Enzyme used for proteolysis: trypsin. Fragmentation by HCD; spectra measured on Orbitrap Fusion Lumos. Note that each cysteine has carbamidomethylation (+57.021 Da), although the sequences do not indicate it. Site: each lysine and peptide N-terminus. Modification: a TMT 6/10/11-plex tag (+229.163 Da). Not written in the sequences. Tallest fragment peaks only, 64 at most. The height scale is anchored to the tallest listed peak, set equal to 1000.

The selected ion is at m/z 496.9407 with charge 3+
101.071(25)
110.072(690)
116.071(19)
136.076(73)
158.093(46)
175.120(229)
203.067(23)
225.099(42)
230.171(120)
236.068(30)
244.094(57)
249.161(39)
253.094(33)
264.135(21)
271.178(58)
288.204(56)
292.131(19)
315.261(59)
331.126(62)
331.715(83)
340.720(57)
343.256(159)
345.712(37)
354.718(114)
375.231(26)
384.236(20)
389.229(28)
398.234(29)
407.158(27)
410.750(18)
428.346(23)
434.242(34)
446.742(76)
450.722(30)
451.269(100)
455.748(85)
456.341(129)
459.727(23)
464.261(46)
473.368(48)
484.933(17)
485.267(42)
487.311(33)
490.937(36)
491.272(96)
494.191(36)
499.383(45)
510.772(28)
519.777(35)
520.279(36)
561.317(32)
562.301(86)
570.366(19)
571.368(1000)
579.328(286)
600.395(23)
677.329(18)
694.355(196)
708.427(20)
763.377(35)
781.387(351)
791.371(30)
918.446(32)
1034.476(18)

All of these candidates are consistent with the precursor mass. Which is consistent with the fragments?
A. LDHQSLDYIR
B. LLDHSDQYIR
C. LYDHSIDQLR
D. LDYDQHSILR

The answer is LLDHSDQYIR, option B.

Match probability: 99%
Annotation: 571.368: b(3), 110.072: imm(H), 781.387: y(6), 579.328: y(4), 175.120: y(1), 694.355: y(5), 343.256: b(1), 456.341: b(2), 230.171: whole tag, 354.718: b(4)(2+), 451.269: y(3), 562.301: y(4)-NH3, 455.748: b(6)(2+), 446.742: b(6)-H2O(2+), 136.076: imm(Y), 331.126: internal SDQ, 315.261: a(1), 271.178: y(2)-NH3, 244.094: internal DQ, 288.204: y(2), 158.093: y(1)-NH3, 225.099: internal HS, 345.712: b(4)-H2O(2+), 494.191: internal SDQY, 520.279: b(7)(2+)+i, 490.937: p-H2O(3+), 519.777: b(7)(2+), 763.377: y(6)-H2O, 434.242: y(3)-NH3, 253.094: internal DH, 561.317: y(4)-H2O, 918.446: y(7), 450.722: y(7)-H2O(2+), 398.234: b(5)(2+), 510.772: b(7)-H2O(2+), 389.229: b(5)-H2O(2+), 407.158: internal DQY, 101.071: imm(Q), 459.727: y(7)(2+), 428.346: a(2), 203.067: internal SD, 264.135: internal QY-CO, 708.427: b(4), 292.131: internal QY, 677.329: y(5)-NH3